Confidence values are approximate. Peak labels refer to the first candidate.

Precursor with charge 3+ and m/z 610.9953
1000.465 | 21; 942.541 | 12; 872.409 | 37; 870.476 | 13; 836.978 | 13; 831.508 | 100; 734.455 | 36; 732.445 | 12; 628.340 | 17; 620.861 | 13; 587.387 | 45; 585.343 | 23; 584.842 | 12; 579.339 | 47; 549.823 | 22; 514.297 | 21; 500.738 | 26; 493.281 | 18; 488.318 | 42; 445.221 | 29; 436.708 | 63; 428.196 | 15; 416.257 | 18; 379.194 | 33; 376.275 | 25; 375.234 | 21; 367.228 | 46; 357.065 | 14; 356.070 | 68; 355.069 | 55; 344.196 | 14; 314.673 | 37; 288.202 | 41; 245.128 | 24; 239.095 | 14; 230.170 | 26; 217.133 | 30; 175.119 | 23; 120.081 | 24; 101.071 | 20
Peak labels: y1 +R at 175.119, y3 +VT at 375.234, y4 +L at 488.318, y5 +V at 587.387, y6 +F at 734.455, y7 +P at 831.508, y7++ at 416.257, b1 +(+229.16)-H at 367.228, b2 +F at 514.297, b3 +N at 628.340, b3++ at 314.673, b4++ +E at 379.194, b5 +D at 872.409, b5++ at 436.708, b6 +Q at 1000.465, b6++ at 500.738, y8-NH3 at 942.541, b5-NH3++ at 428.196, int PF-CO at 217.133, int PF at 245.128, int PFV at 344.196, Q immonium at 101.071, F immonium at 120.081, intact tag at 230.170
Rank 1: (+229.16)-HFNEDQPFVLVTR
Match confidence: 99%
PTMs: a TMT 6/10/11-plex tag on the N-terminus | Chemical formula: C81[13C]4H128N21[15N]O23 | Monoisotopic mass: 1829.9627 Da | Precursor mass error: +0.7 ppm | Stretches of unproven order: V11-T12

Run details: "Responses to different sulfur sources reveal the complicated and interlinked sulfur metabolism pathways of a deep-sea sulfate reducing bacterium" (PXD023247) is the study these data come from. Sample: Oceanidesulfovibrio marinus. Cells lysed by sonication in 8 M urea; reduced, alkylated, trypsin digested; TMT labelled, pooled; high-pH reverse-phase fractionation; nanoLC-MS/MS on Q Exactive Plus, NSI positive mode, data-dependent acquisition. Recorded for this sample: run type: fraction series; strain: CS1; material: cells. Cleaved with trypsin. Instrument: Q Exactive Plus (fragmentation by HCD).